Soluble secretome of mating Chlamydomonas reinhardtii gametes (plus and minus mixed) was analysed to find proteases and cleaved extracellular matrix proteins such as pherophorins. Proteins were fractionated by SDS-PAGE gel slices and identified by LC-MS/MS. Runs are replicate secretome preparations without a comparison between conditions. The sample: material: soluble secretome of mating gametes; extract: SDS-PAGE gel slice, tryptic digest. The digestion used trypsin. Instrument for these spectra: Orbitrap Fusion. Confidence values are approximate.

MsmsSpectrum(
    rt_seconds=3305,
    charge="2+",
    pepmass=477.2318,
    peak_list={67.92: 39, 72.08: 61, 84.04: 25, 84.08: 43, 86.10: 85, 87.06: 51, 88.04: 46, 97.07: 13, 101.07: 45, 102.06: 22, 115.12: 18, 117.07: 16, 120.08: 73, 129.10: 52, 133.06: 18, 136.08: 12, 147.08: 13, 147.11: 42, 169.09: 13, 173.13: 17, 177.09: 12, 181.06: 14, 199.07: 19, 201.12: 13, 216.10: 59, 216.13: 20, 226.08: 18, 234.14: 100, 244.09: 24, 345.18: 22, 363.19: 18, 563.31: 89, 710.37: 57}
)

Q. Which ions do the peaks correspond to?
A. 147.11 is y1; 234.14 is y2; 363.19 is y3; 563.31 is y5; 710.37 is y6; 244.09 is b2; 129.10 is y1-H2O; 216.13 is y2-H2O; 345.18 is y3-H2O; 226.08 is b2-H2O; 87.06 is a1; 216.10 is a2; 173.13 is internal-SL-CO; 201.12 is internal-SL; 84.04 is E-H2O immonium; 84.08 is K-NH3 immonium; 86.10 is L/I immonium; 102.06 is E immonium; 120.08 is F immonium

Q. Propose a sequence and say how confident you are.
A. NEFSLESK
Confidence: near certain

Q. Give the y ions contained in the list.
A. y1, y2, y3, y5 and y6.

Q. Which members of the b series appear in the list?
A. b2.